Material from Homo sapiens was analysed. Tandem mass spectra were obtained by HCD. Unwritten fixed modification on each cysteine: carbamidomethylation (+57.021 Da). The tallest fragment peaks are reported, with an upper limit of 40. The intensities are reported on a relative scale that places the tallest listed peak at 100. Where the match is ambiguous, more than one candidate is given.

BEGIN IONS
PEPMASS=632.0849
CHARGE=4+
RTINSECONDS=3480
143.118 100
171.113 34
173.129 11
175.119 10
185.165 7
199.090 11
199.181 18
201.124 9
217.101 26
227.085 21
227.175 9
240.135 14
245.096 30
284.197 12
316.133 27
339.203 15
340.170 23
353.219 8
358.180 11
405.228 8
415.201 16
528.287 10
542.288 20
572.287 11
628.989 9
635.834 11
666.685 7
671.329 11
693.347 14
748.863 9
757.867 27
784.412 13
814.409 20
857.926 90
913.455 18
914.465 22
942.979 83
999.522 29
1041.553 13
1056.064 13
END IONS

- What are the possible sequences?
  {"(ac)-ICVLLGISLEDTQKELEHMVR": "99%"}

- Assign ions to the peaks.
  175.12 y1+, 405.23 y3+, 542.29 y4+, 671.33 y5+, 784.41 y6+, 913.46 y7+, 1041.55 y8+, 635.83 y10++, 693.35 y11++, 757.87 y12++, 814.41 y13++, 857.93 y14++, 572.29 y14+++, 914.47 y15++, 942.98 y16++, 628.99 y16+++, 999.52 y17++, 666.69 y17+++, 1056.06 y18++, 316.13 b2+, 415.20 b3+, 528.29 b4+, 748.86 y12-H2O++, 143.12 internal LG-CO, 171.11 internal LG, 173.13 internal IS-CO, 199.18 internal LL-CO, 201.12 internal IS, 227.18 internal LL, 284.20 internal LLG

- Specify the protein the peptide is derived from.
  D-aminoacyl-tRNA deacylase 1 (DTD1, Q8TEA8), residues 27 to 47.

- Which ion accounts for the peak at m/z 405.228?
  m/z 405.228 is identified as y3+, representing the last 3 residues (MVR), charge 1+.

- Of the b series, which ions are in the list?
  b2, b3 and b4.

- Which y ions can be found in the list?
  y1, y3, y4, y5, y6, y7, y8, y10, y11, y12, y13, y14, y15, y16, y17 and y18.